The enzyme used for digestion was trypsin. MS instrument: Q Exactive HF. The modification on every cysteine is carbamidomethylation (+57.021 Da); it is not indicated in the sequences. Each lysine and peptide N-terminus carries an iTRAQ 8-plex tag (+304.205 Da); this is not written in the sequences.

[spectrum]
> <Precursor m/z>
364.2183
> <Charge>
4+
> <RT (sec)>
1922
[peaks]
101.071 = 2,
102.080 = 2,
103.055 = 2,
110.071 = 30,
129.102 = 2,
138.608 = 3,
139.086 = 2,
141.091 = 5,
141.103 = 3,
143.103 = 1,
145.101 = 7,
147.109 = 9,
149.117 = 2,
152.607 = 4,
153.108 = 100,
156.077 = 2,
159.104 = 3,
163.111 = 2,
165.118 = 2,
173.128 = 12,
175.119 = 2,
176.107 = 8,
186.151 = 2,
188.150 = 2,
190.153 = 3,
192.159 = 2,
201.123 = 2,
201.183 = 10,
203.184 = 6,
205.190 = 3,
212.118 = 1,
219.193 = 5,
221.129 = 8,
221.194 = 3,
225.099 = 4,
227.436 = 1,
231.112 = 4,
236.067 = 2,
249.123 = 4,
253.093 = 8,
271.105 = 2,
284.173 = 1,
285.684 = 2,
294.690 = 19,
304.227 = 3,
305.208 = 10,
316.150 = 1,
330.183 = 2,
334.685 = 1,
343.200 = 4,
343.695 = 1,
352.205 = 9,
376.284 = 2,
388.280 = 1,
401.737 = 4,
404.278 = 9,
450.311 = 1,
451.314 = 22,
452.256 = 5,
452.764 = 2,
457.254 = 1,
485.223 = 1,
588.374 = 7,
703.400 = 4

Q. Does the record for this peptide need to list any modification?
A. No, nothing to report.

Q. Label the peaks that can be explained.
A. imm. H 110.071, y2^2+ 294.690, intact tag 305.208, TVD internal 316.150, y3-H2O^2+ 343.200, y3^2+ 352.205, a1 376.284, y4^2+ 401.737, b1 404.278, y1 451.314, y5^2+ 452.256, y2 588.374, y3 703.400

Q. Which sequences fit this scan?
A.
  VFTVDHK 99%

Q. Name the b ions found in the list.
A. b1.

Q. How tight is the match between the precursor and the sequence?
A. The error is -7.5 ppm relative to the theoretical m/z of 364.2210.